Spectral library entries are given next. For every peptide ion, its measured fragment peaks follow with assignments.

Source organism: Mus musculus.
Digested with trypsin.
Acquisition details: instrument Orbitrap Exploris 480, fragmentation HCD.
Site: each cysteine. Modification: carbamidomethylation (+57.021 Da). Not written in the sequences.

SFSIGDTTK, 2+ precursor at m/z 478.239
#1 110.07; 58
#2 112.09; 5
#3 120.08; 57 [Imm-F]
#4 129.07; 8
#5 129.10; 36 [y(1)-H2O]
#6 130.09; 13 [y(1)-NH3]
#7 136.08; 33
#8 143.12; 34
#9 147.11; 25 [y(1)]
#10 155.08; 5
#11 155.12; 4
#12 158.09; 5
#13 162.09; 8
#14 171.11; 7
#15 173.13; 19
#16 174.06; 4
#17 175.12; 23
#18 183.11; 4
#19 185.16; 15
#20 195.09; 4
#21 199.18; 4
#22 201.12; 13
#23 207.11; 100 [a(2)]
#24 223.11; 4
#25 223.15; 4
#26 226.12; 14
#27 227.80; 4
#28 235.11; 15 [b(2)]
#29 239.11; 13
#30 248.16; 8 [y(2)]
#31 251.15; 6
#32 258.15; 5 [SIG internal]
#33 261.16; 5
#34 304.13; 7 [b(3)-H2O]
#35 322.19; 10
#36 342.18; 4
#37 349.21; 12 [y(3)]
#38 359.20; 10
#39 365.19; 5
#40 379.21; 9
#41 415.12; 6
#42 430.27; 7
#43 464.23; 5 [y(4)]
#44 465.75; 9
#45 494.24; 5
#46 521.26; 29 [y(5)]
#47 531.30; 5
#48 573.34; 7
#49 581.27; 8
#50 598.36; 7
#51 627.29; 7
#52 631.35; 4
#53 634.34; 12 [y(6)]
#54 659.35; 4
#55 698.32; 5
#56 703.37; 6 [y(7)-H2O]
#57 710.40; 13
#58 711.41; 4
#59 721.37; 44 [y(7)]
#60 728.34; 6
#61 742.32; 20
#62 811.44; 13
#63 841.38; 5
#64 948.51; 4
Reliability: 0.99

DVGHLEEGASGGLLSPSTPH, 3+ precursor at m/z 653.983
#1 110.07; 97 [Imm-H]
#2 115.09; 22
#3 120.08; 84
#4 129.07; 24
#5 129.10; 55
#6 130.09; 28
#7 131.12; 41
#8 133.04; 25
#9 136.08; 55
#10 143.08; 24
#11 147.11; 45
#12 156.08; 28 [y(1)]
#13 175.12; 32
#14 183.15; 23
#15 187.14; 25
#16 197.13; 36
#17 201.12; 23
#18 215.14; 32
#19 224.10; 40
#20 228.13; 20 [GGL internal]
#21 234.14; 53
#22 235.12; 34 [y(2)-H2O]
#23 244.17; 27
#24 246.13; 18
#25 253.13; 100 [y(2)]
#26 268.17; 19
#27 269.63; 29 [y(5) 2+]
#28 272.07; 29
#29 274.12; 33
#30 288.20; 23
#31 305.18; 23
#32 323.17; 30
#33 403.11; 20
#34 418.27; 25
#35 502.27; 25
#36 522.27; 19 [b(5)]
#37 538.26; 65 [y(5)]
#38 587.36; 32
#39 597.78; 38
#40 606.34; 22
#41 625.29; 49 [y(6)]
#42 636.35; 24
#43 644.37; 25
#44 646.38; 19
#45 651.31; 18 [b(6)]
#46 738.38; 22 [y(7)]
#47 739.49; 53
#48 740.49; 80
#49 753.42; 20
#50 754.42; 23
#51 807.44; 32
#52 837.37; 17 [b(8)]
#53 839.48; 29
#54 862.51; 61
#55 874.49; 36
#56 877.55; 18
#57 886.46; 18
#58 908.41; 21 [b(9)]
#59 1017.50; 20
#60 1034.52; 72
#61 1035.53; 19
#62 1109.48; 61 [b(12)]
#63 1194.56; 32
#64 1222.58; 22 [b(13)]
Reliability: 0.99

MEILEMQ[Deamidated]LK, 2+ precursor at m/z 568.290
#1 110.07; 13
#2 119.05; 3
#3 120.08; 100
#4 129.10; 23 [y(1)-H2O]
#5 130.09; 14 [y(1)-NH3]
#6 136.08; 58
#7 141.10; 5
#8 143.12; 19
#9 147.04; 5
#10 147.11; 23 [y(1)]
#11 171.11; 19
#12 173.13; 4
#13 175.12; 20
#14 177.10; 4
#15 183.11; 6
#16 188.07; 8
#17 201.12; 29
#18 203.12; 4
#19 205.10; 4
#20 211.14; 4
#21 215.14; 4
#22 227.80; 5
#23 228.13; 4
#24 229.12; 8
#25 233.10; 16 [a(2)]
#26 233.16; 8
#27 235.11; 8
#28 243.13; 6
#29 258.14; 5
#30 260.20; 11 [y(2)]
#31 261.09; 19 [b(2)]
#32 261.16; 5
#33 263.10; 4
#34 263.14; 3
#35 277.12; 5
#36 288.20; 5
#37 344.15; 4
#38 347.23; 17
#39 361.18; 4
#40 374.17; 6 [b(3)]
#41 378.13; 4
#42 389.24; 5 [y(3)]
#43 458.26; 3
#44 476.27; 8
#45 503.21; 5
#46 507.17; 4
#47 520.28; 4 [y(4)]
#48 531.29; 9
#49 576.19; 4
#50 579.36; 5
#51 616.30; 4 [b(5)]
#52 623.34; 15
#53 628.34; 12
#54 629.35; 4
#55 649.32; 7 [y(5)]
#56 738.37; 18
#57 762.40; 9 [y(6)]
#58 763.41; 4
#59 853.39; 37
#60 875.50; 8 [y(7)]
#61 966.48; 12
#62 1002.50; 3
#63 1005.51; 5
#64 1023.50; 43
Reliability: 0.99